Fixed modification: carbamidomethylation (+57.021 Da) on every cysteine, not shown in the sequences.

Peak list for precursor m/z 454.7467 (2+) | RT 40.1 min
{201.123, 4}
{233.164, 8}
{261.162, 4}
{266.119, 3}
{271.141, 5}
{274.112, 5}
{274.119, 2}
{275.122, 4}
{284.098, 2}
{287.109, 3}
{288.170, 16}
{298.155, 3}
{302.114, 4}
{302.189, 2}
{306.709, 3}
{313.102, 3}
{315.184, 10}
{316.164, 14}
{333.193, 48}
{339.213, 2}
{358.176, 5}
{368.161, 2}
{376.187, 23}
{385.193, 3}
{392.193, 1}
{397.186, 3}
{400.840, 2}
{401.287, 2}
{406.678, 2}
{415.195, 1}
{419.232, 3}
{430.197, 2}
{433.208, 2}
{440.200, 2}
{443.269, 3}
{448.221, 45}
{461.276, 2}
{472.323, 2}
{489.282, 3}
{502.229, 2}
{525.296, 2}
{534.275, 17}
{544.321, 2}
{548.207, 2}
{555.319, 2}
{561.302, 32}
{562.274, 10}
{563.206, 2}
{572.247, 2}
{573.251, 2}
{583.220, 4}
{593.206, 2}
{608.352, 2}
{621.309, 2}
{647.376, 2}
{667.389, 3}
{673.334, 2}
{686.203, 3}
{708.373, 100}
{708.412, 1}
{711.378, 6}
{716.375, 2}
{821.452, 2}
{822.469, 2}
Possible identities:
* SIFLDWK: 99%
PTMs: none | Elemental formula: C45H65N9O11 | Monoisotopic mass: 907.4804 Da | Error: -1.7 ppm | Bond coverage: 5 of 6 | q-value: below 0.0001 | Protein match: Orotidine 5'-phosphate decarboxylase (pyrF, B8GXJ5) | Location: 57-63 | Measured neutral mass: 907.479 Da | Order not fixed by the main ion series: W6-K7
Peak annotations:
333.193,y2
448.221,y3
561.302,y4
708.373,y5
821.452,y6
201.123,b2
461.276,b4
315.184,y2-H2O
316.164,y2-NH3
443.269,b4-H2O
233.164,internal IF-CO
261.162,internal IF
274.119,internal DW-CO
302.114,internal DW
376.187,internal FLD
415.195,internal LDW

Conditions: The sample is from Caulobacter vibrioides NA1000. Sample conditions: strain: NA1000; material: whole cells. Cleaved with trypsin. MS instrument: timsTOF Pro.